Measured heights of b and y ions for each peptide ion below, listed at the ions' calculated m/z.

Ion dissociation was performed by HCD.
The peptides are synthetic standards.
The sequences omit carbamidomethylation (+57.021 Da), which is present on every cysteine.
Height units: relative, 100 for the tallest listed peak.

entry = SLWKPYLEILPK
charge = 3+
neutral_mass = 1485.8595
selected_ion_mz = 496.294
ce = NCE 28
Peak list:
147.113(3%) = y1
201.123(30%) = b2
235.670(1%) = y4²⁺
244.166(32%) = y2
356.734(1%) = y6²⁺
357.250(9%) = y3
387.203(1%) = b3
388.211(1%) = b6²⁺
470.334(12%) = y4
486.792(12%) = y8²⁺
509.274(1%) = b8²⁺
515.298(1%) = b4
550.839(18%) = y9²⁺
599.376(19%) = y5
612.350(1%) = b5
643.879(46%) = y10²⁺
700.421(3%) = y11²⁺
712.460(6%) = y6
775.414(11%) = b6
875.524(3%) = y7
888.498(3%) = b7
972.576(100%) = y8
1017.540(4%) = b8
1100.671(1%) = y9
1130.625(1%) = b9
//

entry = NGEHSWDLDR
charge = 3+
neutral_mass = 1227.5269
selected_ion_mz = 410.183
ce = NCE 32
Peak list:
172.072(1%) = b2
175.119(67%) = y1
202.119(6%) = y3²⁺
290.146(74%) = y2
403.230(100%) = y3
438.173(4%) = b4
464.717(13%) = y7²⁺
518.257(79%) = y4
525.205(2%) = b5
529.239(2%) = y8²⁺
557.749(7%) = y9²⁺
704.336(20%) = y5
791.368(37%) = y6
928.427(4%) = y7
//

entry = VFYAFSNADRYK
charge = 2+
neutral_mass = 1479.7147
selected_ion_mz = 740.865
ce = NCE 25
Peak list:
147.113(6%) = y1
247.144(58%) = b2
310.176(5%) = y2
410.207(41%) = b3
466.277(21%) = y3
481.245(28%) = b4
500.746(6%) = y8²⁺
536.265(19%) = y9²⁺
581.304(6%) = y4
586.280(2%) = b10²⁺
617.796(100%) = y10²⁺
628.313(7%) = b5
652.341(8%) = y5
691.330(42%) = y11²⁺
715.345(2%) = b6
766.384(18%) = y6
829.388(1%) = b7
853.416(61%) = y7
900.425(2%) = b8
1000.485(59%) = y8
1015.452(5%) = b9
1071.522(50%) = y9
1171.553(7%) = b10
1234.585(44%) = y10
1334.616(7%) = b11
1381.654(1%) = y11
//

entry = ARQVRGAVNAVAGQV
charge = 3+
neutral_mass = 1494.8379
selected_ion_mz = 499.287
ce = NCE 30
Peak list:
118.086(15%) = y1
246.145(3%) = y2
303.166(2%) = y3
374.203(1%) = y4
419.754(1%) = b8²⁺
476.775(13%) = b9²⁺
512.294(68%) = b10²⁺
561.828(100%) = b11²⁺
597.347(77%) = b12²⁺
611.374(1%) = b5
625.857(47%) = b13²⁺
668.395(1%) = b6
689.887(59%) = b14²⁺
739.432(1%) = b7
//

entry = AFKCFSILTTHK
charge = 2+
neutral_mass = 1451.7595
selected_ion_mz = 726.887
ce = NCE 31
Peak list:
147.113(18%) = y1
219.113(11%) = b2
284.172(33%) = y2
347.208(8%) = b3
385.219(23%) = y3
486.267(30%) = y4
507.238(34%) = b4
553.787(9%) = y9²⁺
599.351(31%) = y5
617.834(79%) = y10²⁺
653.834(4%) = b11²⁺
654.307(12%) = b5
691.368(15%) = y11²⁺
712.435(14%) = y6
741.339(3%) = b6
799.467(38%) = y7
854.423(4%) = b7
946.536(60%) = y8
967.507(4%) = b8
1106.566(100%) = y9
1169.602(2%) = b10
1234.661(18%) = y10
//

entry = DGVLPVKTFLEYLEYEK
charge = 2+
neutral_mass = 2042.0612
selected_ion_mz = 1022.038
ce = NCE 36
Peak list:
147.113(21%) = y1
173.056(6%) = b2
272.124(100%) = b3
276.155(13%) = y2
385.208(4%) = b4
439.219(26%) = y3
482.261(6%) = b5
568.261(18%) = y4
681.345(15%) = y5
731.877(3%) = y11²⁺
844.409(15%) = y6
973.451(6%) = y7
1086.535(6%) = y8
1199.667(13%) = b11
1233.604(5%) = y9
1334.651(16%) = y10
1462.746(4%) = y11
//

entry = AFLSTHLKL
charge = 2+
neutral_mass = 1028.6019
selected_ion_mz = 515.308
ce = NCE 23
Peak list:
132.102(7%) = y1
219.113(77%) = b2
260.197(13%) = y2
332.197(18%) = b3
349.713(2%) = y6²⁺
373.281(7%) = y3
406.255(43%) = y7²⁺
419.229(4%) = b4
449.761(21%) = b8²⁺
479.790(23%) = y8²⁺
510.340(7%) = y4
611.388(12%) = y5
657.336(9%) = b6
698.420(68%) = y6
770.420(17%) = b7
811.504(100%) = y7
898.515(7%) = b8
958.572(2%) = y8
//

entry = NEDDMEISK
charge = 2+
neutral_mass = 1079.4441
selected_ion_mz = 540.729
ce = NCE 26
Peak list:
147.113(11%) = y1
234.145(32%) = y2
244.093(31%) = b2
347.229(18%) = y3
359.120(5%) = b3
474.147(2%) = b4
476.271(19%) = y4
607.312(15%) = y5
722.339(29%) = y6
837.366(100%) = y7
847.314(2%) = b7
966.408(12%) = y8
//

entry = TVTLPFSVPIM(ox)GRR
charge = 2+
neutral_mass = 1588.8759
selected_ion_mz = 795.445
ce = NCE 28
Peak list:
175.119(40%) = y1
201.123(37%) = b2
302.171(100%) = b3
388.242(10%) = y3
415.255(15%) = b4
588.321(75%) = y10²⁺
644.863(26%) = y11²⁺
695.387(42%) = y12²⁺
745.414(35%) = y6
746.408(13%) = b7
844.482(11%) = y7
931.514(9%) = y8
1078.583(9%) = y9
1175.635(76%) = y10
1415.771(8%) = b13
//

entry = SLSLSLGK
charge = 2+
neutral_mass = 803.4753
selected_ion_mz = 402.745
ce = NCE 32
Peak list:
147.113(8%) = y1
201.123(45%) = b2
204.134(45%) = y2
288.155(27%) = b3
317.218(23%) = y3
401.239(1%) = b4
404.250(42%) = y4
517.334(14%) = y5
604.366(100%) = y6
717.451(3%) = y7
//

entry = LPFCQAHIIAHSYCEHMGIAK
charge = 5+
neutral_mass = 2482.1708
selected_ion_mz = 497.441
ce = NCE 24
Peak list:
147.113(23%) = y1
211.144(28%) = b2
218.150(16%) = y2
260.152(5%) = y5²⁺
328.681(6%) = y6²⁺
388.255(22%) = y4
399.179(13%) = y10³⁺
427.703(36%) = b7²⁺
430.225(12%) = b11³⁺
444.866(9%) = y11³⁺
468.545(6%) = y12³⁺
473.218(29%) = y8²⁺
484.245(16%) = b8²⁺
506.239(8%) = y13³⁺
518.243(5%) = b4
519.296(29%) = y5
543.934(27%) = y14³⁺
554.749(13%) = y9²⁺
576.305(9%) = b10²⁺
589.620(30%) = y15³⁺
598.265(69%) = y10²⁺
613.299(18%) = y16³⁺
644.835(12%) = b11²⁺
646.302(9%) = b5
655.635(12%) = b16³⁺
655.986(26%) = y17³⁺
666.795(31%) = y11²⁺
702.313(30%) = y12²⁺
709.329(100%) = y18³⁺
718.322(22%) = b18³⁺
758.352(55%) = y19³⁺
758.855(46%) = y13²⁺
785.397(9%) = y7
815.397(16%) = y14²⁺
883.927(5%) = y15²⁺
914.419(8%) = b15²⁺
945.428(12%) = y8
1195.523(7%) = y10
//

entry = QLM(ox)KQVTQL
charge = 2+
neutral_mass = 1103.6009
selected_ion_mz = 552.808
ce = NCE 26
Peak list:
132.102(60%) = y1
242.150(100%) = b2
260.160(78%) = y2
323.173(3%) = b5²⁺
361.208(71%) = y3
372.707(8%) = b6²⁺
389.185(20%) = b3
423.231(30%) = b7²⁺
432.236(11%) = y7²⁺
460.277(5%) = y4
487.260(75%) = b8²⁺
488.778(8%) = y8²⁺
645.339(10%) = b5
716.430(36%) = y6
744.407(60%) = b6
845.455(59%) = b7
863.466(56%) = y7
976.550(9%) = y8
//